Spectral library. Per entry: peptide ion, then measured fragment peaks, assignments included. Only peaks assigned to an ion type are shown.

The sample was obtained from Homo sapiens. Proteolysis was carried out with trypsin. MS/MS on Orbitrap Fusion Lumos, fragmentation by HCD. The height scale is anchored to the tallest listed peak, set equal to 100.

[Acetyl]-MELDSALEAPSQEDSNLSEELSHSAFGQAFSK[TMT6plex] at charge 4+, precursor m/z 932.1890
110.071 17 immonium H
120.080 32 immonium F
146.063 33 a1
174.058 56 b1
230.170 28 cleaved tag
243.134 15 int EL
295.140 16 int PSQ-H2O
298.140 15 int EAP
303.101 82 b2
313.151 13 int PSQ
340.151 20 int ELD-H2O
358.161 36 int ELD
376.276 43 y1
416.185 53 b3
442.193 18 int PSQE
463.308 86 y2
531.212 30 b4
557.219 21 int PSQED
600.234 48 b5-H2O
610.376 100 y3
618.245 18 b5
671.270 75 b6-H2O
681.414 61 y4
689.282 15 b6
866.490 50 y6
927.463 25 y15²⁺
984.013 17 y16²⁺
1013.557 35 y7
1142.048 17 y19²⁺
1171.627 40 y9
1206.579 14 y20²⁺
1308.677 13 y10
P(correct): 99%

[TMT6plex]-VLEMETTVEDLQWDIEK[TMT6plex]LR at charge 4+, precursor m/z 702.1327
173.128 16 int TV-CO
175.119 12 y1
201.122 12 int TV
230.170 20 cleaved tag
261.089 7 int EM
329.238 13 b1
344.143 7 int VED
442.323 21 b2
444.298 27 y5²⁺
571.365 82 b3
594.852 28 y7²⁺
650.366 11 y8-NH3²⁺
658.883 20 y8²⁺
715.422 40 y9²⁺
772.936 48 y10²⁺
803.451 7 a5
828.453 19 y11-H2O²⁺
831.449 49 b5
837.458 100 y11²⁺
886.993 43 y12²⁺
914.486 19 b6-H2O
932.496 14 b6
937.514 21 y13²⁺
988.039 10 y14²⁺
1002.611 9 y6
1015.535 26 b7-H2O
1033.551 9 b7
1188.691 16 y7
P(correct): 99%